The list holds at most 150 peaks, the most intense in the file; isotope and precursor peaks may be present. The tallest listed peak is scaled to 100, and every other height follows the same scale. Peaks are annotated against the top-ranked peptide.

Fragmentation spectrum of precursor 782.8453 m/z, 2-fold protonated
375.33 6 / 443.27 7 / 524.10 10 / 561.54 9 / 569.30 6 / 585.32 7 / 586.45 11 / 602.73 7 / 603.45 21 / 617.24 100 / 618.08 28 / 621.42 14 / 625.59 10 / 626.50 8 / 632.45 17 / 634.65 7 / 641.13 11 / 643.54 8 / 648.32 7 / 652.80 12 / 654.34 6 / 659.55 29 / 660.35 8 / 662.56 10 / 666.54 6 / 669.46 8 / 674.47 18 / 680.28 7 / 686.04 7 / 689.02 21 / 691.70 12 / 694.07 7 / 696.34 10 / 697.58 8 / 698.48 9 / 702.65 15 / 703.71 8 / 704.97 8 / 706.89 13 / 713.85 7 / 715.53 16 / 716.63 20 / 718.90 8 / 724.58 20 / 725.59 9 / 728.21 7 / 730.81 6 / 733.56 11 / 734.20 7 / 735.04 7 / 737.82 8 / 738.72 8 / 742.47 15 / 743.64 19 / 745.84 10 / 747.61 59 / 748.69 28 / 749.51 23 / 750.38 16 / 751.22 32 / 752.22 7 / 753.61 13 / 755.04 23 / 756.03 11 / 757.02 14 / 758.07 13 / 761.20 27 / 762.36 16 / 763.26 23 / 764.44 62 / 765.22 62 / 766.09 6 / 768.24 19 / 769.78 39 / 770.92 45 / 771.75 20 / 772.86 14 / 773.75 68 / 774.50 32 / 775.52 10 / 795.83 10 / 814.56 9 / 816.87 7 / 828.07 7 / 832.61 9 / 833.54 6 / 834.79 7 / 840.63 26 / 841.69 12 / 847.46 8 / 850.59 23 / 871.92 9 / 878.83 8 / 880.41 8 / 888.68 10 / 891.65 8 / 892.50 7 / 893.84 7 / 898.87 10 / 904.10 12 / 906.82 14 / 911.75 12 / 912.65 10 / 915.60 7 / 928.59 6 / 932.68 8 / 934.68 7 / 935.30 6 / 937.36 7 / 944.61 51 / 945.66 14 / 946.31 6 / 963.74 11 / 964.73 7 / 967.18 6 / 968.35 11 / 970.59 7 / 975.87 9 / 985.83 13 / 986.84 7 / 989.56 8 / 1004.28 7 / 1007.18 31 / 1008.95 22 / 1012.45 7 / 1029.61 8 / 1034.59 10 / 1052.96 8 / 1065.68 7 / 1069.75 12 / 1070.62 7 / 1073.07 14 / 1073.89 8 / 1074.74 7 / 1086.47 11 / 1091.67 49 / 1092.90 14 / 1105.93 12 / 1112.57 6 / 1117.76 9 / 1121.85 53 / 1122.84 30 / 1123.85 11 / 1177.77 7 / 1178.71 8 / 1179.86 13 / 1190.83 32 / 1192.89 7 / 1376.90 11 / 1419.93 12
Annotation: 659.55 [y5]; 944.61 [y8]; 1091.67 [y9]; 1190.83 [y10]; 1376.90 [y12]; 689.02 [y12²⁺]; 375.33 [b4]; 621.42 [b6]; 603.45 [b6-H2O]; 773.75 [precursor-H2O²⁺]; 660.35 [y5 M+1]; 945.66 [y8 M+1]
Leading candidate: STGEVM(+15.99)GIDYSFDK
Conf.: secure
Mods: oxidation on M6; Share of listed intensity explained: 15%; Residues the ladder does not order: S1-T2, G3-E4, G7-D9, Y10-K14

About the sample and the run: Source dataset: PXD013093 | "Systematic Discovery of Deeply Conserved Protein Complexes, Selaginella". Material from Selaginella moellendorffii was analysed. Cleavage enzyme: trypsin. Tandem mass spectra were obtained on Orbitrap Fusion Lumos. Fragment m/z values are accurate only to about 0.5.